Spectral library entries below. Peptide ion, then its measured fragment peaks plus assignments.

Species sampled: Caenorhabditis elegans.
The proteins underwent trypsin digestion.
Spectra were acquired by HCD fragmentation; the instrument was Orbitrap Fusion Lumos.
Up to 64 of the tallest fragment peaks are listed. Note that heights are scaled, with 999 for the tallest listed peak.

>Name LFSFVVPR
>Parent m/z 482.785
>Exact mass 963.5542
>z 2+
#m/z (Th)	int	annotation
110.07	14
120.07	16
120.08	202	imm(F)
129.10	19
130.09	17
136.08	21
141.14	13
147.11	35
158.09	15	y1-NH3
165.10	13
173.13	19
175.12	38	y1
178.25	51
199.07	18
201.12	44
207.11	63	internal FS-CO
215.14	20
217.08	16
226.16	24
233.17	411	a2
234.40	15
235.11	40	internal FS
245.12	16
255.15	91	y2-NH3
261.16	112	b2
272.17	115	y2
286.16	27
289.16	21
324.93	16
330.18	24	b3-H2O
334.18	68	internal SFV
348.19	35	b3
359.17	22
371.24	114	y3
376.20	25
383.19	17
417.24	22	y7-H2O++
447.24	25
470.31	207	y4
504.26	65
591.29	29
601.96	19
617.38	225	y5
686.39	25	y6-H2O
704.41	999	y6
714.40	60
750.35	18
799.41	17
833.47	40	y7-H2O
851.48	141	y7
Probability: 0.99

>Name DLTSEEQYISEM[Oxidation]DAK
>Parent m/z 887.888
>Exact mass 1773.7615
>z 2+
#m/z (Th)	int	annotation
121.35	83
129.00	109
131.02	88
132.38	90
136.08	168	imm(Y)
158.83	94
171.08	127
178.24	368
198.41	156
201.12	919	a2
217.08	153	internal SE
218.15	219	y2
229.12	363	b2
300.12	201
312.16	240	b3-H2O
330.17	223	b3
333.18	141	y3
369.14	121
399.19	132	b4-H2O
416.22	167
439.10	122
441.20	145
480.22	278	y4
513.76	130
588.30	157
609.27	256
632.29	614	y6-CH4SO
670.15	141
696.29	999	y6
745.38	420	y7-CH4SO
806.71	165
809.38	357	y7
908.45	274
972.44	470	y8
1019.45	146
1083.47	144	y9-NH3
1165.55	181
1166.54	232	b10
1229.54	181	y10
1230.53	188
1381.61	234
1547.69	184
Probability: 0.99

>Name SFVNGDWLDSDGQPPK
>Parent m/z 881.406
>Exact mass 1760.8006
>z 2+
#m/z (Th)	int	annotation
118.97	82
128.06	92
129.10	207	y1-H2O
134.51	93
143.34	91
147.11	224	y1
148.07	295
174.16	165
178.24	125
187.14	661
191.37	115
207.11	513	a2
215.14	330
235.11	304	b2
243.13	161
244.17	234	y2
298.18	248
316.19	226
341.22	999	y3
344.18	145
364.55	135
526.30	198	y5
551.78	157
728.36	159	y7
777.39	184
818.43	166
843.39	362	y8
863.44	354
905.46	158
956.47	185	y9
976.50	219
977.47	160
1105.54	211
1200.64	306
1205.60	260
1334.65	175
Probability: 0.99

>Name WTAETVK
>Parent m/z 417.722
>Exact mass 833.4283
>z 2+
#m/z (Th)	int	annotation
115.09	30
129.10	108	y1-H2O
130.07	225
130.09	106	y1-NH3
132.08	196
143.08	95
147.11	204	y1
159.09	683	imm(W)
160.08	38
169.10	35
170.06	394
170.10	46
173.09	59
173.13	37
175.12	91
197.13	69
199.09	30
201.09	40
213.09	45
213.14	40
215.12	69
231.10	31
242.13	62
243.11	49
246.18	177	y2
260.14	52	a2
271.11	101
284.13	80	internal TAE-H2O
288.21	38
297.18	360
302.14	157	internal TAE
306.16	71
314.15	64
342.15	53
347.23	215	y3
355.20	41
383.20	36
385.17	133
395.16	31
395.21	64
400.21	40
403.19	105	internal TAET
409.21	101	parent-NH3++
425.17	29
425.26	135
443.19	58
456.25	32
458.26	75	y4-H2O
471.19	70
476.27	147	y4
484.24	60
496.30	168
529.30	37	y5-H2O
544.24	41
547.31	423	y5
554.23	99
572.24	66
576.33	62
593.35	999
630.35	75	y6-H2O
648.36	592	y6
658.35	68
688.35	105
692.42	55
Probability: 0.99

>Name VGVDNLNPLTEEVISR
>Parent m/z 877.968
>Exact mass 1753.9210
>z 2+
#m/z (Th)	int	annotation
115.95	22
115.96	14
128.62	16
169.10	23
175.12	21	y1
178.25	17
200.14	13	internal NL-CO
209.09	18
211.14	16	internal PL
228.14	18	internal NL
230.08	34	internal DN
256.17	12	b3
262.15	33	y2
329.15	18	internal VDN
343.16	30	internal DNL
369.14	15
371.20	34	b4
375.24	39	y3
386.17	20	internal GVDN
397.21	17
440.22	49
450.20	12
454.23	29
468.21	70	b5-NH3
471.26	19
474.31	42	y4
482.23	49
485.24	20	b5
499.25	45
508.28	14
522.29	20	y9++
553.30	57
556.27	13
570.28	15	internal PLTEE
579.24	17
580.31	14	b6-H2O
581.30	36	b6-NH3
596.27	27
598.32	42	b6
603.35	59	y5
650.32	16
667.34	14
669.35	23	internal PLTEEV
678.31	40
684.33	13
695.34	61	b7-NH3
712.37	24	b7
732.39	58	y6
833.44	100	y7
946.53	53	y8
1015.55	29
1025.57	34	y9-H2O
1026.55	21	y9-NH3
1043.57	999	y9
1043.83	18
1139.60	25	y10-H2O
1140.59	39	y10-NH3
1157.62	523	y10
1168.59	24
1270.70	114	y11
1281.66	12
1384.74	62	y12
1499.77	62	y13
1510.73	12
Probability: 0.99

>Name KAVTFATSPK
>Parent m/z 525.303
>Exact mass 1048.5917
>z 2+
#m/z (Th)	int	annotation
129.10	524	y1-H2O
136.08	65
148.07	100
155.12	126
171.44	89
174.72	77
178.24	141
178.26	89
183.11	98	b2-NH3
189.71	88
200.14	138	b2
214.52	85
230.12	114
244.17	410	y2
253.99	89
266.31	87
299.21	102	b3
305.19	92
331.20	144	y3
480.68	106
503.28	138	y5
516.29	121	parent-H2O++
516.79	247	parent-NH3++
650.35	173	y6
706.31	114
751.40	623	y7
806.45	136	b8
819.38	121
850.47	684	y8
921.51	999	y9
Probability: 0.99